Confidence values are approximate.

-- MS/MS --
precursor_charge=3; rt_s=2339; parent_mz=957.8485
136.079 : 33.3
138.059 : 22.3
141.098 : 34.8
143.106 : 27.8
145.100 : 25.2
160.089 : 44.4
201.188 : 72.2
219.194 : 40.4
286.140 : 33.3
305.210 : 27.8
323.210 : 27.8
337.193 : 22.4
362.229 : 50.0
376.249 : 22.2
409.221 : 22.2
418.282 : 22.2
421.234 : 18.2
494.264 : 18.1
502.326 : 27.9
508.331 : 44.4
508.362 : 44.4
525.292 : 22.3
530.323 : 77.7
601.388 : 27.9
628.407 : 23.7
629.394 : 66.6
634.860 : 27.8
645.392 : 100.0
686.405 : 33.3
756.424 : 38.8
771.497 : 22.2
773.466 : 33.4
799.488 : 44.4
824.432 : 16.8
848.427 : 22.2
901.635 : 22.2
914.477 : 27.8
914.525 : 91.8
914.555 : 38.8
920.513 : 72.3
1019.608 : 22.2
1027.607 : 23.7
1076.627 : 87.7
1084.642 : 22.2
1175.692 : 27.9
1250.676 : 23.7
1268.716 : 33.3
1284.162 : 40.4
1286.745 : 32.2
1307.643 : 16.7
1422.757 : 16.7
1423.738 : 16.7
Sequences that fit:
1. [+304.2054]-GPAVGIDLGTTYSC[+57.0215]VGVFQHGK[+304.2054] - 99%
Chemical formula: C114[13C]14H203N33[15N]2O37S
Monoisotopic mass: 2870.5210 Da
Intensity explained: 56%
Cleavages seen: 17 of 21
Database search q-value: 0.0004
Source protein: Heat shock cognate 71 kDa protein (Hspa8, P63017)
Residues: 4-25
Protein's organism: Mus musculus
Precursor neutral mass: 2870.524 Da
Annotated peaks:
645.392: y3
914.525: b7
1076.627: y7
530.323: b3
920.513: y5
629.394: b4
362.229: b1
508.331: y2
799.488: b6
756.424: y4-NH3
773.466: y4
136.079: imm. Y
286.140: internal-GID
686.405: b5
1268.716: b11-H2O
1286.745: b11
502.326: a3
1175.692: y8
305.210: tag ion
1027.607: b8
1019.608: y6
1084.642: b9
1422.757: y10

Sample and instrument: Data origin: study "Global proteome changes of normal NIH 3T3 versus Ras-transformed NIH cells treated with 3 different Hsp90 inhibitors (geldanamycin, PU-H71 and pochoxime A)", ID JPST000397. The material is from Mus musculus. Conditions of this sample: material: cultured fibroblast cells; time: 24 h treatment; medium: DMEM with 10% fetal bovine serum; mixed in run: normal NIH-3T3 and Ras-transformed NIH-3T3 cells treated with vehicle (DMSO), geldanamycin, PU-H71 or pochoxime A. Enzyme: trypsin. Note that the instrument was TripleTOF 5600.